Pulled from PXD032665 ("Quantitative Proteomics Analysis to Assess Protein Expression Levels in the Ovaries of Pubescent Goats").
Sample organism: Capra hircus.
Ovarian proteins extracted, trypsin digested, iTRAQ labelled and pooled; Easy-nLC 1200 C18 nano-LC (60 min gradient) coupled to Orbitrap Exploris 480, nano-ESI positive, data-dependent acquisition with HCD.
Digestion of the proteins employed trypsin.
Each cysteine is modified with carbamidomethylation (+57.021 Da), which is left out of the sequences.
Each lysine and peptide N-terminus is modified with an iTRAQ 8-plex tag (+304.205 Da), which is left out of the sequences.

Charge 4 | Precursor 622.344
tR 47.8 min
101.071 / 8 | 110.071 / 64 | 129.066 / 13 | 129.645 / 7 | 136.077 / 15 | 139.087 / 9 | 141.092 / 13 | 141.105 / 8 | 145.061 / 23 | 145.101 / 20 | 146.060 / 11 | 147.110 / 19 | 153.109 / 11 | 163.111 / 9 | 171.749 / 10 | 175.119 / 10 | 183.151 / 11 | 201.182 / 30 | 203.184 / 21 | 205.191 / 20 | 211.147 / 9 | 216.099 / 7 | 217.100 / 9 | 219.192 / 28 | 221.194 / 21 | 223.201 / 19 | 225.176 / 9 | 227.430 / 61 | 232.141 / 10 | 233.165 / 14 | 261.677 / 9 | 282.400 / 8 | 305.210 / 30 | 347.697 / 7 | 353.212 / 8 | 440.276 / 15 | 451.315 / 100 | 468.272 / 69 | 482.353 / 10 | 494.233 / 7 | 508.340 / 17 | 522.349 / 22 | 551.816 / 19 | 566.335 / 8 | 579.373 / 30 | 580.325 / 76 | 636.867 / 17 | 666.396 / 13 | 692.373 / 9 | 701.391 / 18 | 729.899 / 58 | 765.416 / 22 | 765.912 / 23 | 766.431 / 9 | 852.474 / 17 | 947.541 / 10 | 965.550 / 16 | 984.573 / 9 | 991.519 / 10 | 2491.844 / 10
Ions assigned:
  451.315 y1
  522.349 y2
  261.677 y2(2+)
  579.373 y3
  666.396 y4
  468.272 b1
  852.474 b5
  965.550 b6
  551.816 b7(2+)
  580.325 b8(2+)
  636.867 b9(2+)
  701.391 b10(2+)
  729.899 b11(2+)
  765.416 b12(2+)
  353.212 y5-18(2+)
  947.541 b6-18
  692.373 b10-18(2+)
  440.276 a1
  101.071 int. GA-28
  129.066 int. GA
  145.061 int. SG
  216.099 int. SGA
  110.071 imm. H
  136.077 imm. Y
  305.210 whole tag
  765.912 b12(2+) M+1
Peptide call: YPSLSLHGIEGAFSGSGAK
Probability: 0.99
Modified residues: only the fixed ones | Monoisotopic mass: 2485.3426 Da | Bond coverage: 13 of 18 | Protein match: Cytosolic non-specific dipeptidase (CNDP2, A0A8C2XXH2) | Protein positions: 311-329 | Neutral mass: 2485.347 Da | Residues whose order the peaks leave open: P2-S5, F13-G15